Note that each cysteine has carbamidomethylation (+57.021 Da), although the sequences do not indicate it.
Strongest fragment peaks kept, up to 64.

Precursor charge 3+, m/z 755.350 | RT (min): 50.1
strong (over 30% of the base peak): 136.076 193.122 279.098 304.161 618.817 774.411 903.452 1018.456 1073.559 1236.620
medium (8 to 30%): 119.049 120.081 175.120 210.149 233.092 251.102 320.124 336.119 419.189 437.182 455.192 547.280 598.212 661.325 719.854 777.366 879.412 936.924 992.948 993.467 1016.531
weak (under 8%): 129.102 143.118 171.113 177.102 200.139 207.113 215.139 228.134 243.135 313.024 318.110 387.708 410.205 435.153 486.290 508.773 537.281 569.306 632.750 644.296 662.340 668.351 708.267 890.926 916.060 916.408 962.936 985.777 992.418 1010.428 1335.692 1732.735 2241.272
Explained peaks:
| m/z | ion |
|---|---|
| 120.081 | immonium F |
| 136.076 | immonium Y |
| 143.118 | GL-CO internal |
| 171.113 | GL internal |
| 175.120 | y(1) |
| 200.139 | LN-CO internal |
| 215.139 | LE-CO internal |
| 228.134 | LN internal |
| 243.135 | LE internal |
| 251.102 | YD-CO internal |
| 279.098 | YD internal |
| 304.161 | y(2) |
| 320.124 | DGF internal |
| 336.119 | YDG internal |
| 387.708 | y(6)++ |
| 419.189 | y(3) |
| 435.153 | DGFD internal |
| 508.773 | y(8)++ |
| 537.281 | y(9)++ |
| 547.280 | y(4) |
| 618.817 | y(10)++ |
| 644.296 | y(5)-NH3 |
| 661.325 | y(5) |
| 668.351 | y(11)++ |
| 774.411 | y(6) |
| 879.412 | y(14)++ |
| 903.452 | y(7) |
| 1016.531 | y(8) |
| 1073.559 | y(9) |
| 1236.620 | y(10) |
| 1335.692 | y(11) |
Candidate sequences:
  (+43.01)-KYDGFDCVYGLELNKDER, 98%
Molecular formula: C98H146N26O34S
Calculated monoisotopic mass: 2263.0215 Da
Protein match: Spindlin-1 (SPIN1, Q9Y657)
Measured neutral mass: 2263.028 Da
Order not shown by the fragments: K1-G4, F5-C7

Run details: The specimen is from Homo sapiens. Peptide fragmentation: HCD.